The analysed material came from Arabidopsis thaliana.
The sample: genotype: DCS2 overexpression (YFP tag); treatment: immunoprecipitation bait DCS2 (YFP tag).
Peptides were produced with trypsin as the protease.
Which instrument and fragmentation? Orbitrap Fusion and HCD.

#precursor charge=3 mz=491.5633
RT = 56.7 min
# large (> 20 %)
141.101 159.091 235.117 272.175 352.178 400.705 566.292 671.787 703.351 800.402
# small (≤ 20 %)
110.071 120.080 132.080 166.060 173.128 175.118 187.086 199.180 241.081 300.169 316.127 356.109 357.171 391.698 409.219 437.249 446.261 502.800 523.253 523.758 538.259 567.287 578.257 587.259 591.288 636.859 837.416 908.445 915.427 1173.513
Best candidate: LWEEDPHEYVR, 99%
Modifications: none
Theoretical neutral mass: 1471.6732 Da
Matched intensity: 67%
Cleavages seen: 7 of 10
Observed mass: 1471.668 Da
Explained peaks: y1 (175.118) | y3 (437.249) | y4 (566.292) | y5 (703.351) | y5²⁺ (352.178) | y6 (800.402) | y6²⁺ (400.705) | y7 (915.427) | y9 (1173.513) | y9²⁺ (587.259) | b2 (300.169) | y6-H2O²⁺ (391.698) | y9-H2O²⁺ (578.257) | y10-NH3²⁺ (671.787) | a2 (272.175) | internal PH (235.117) | internal WE (316.127) | H immonium (110.071) | W immonium (159.091)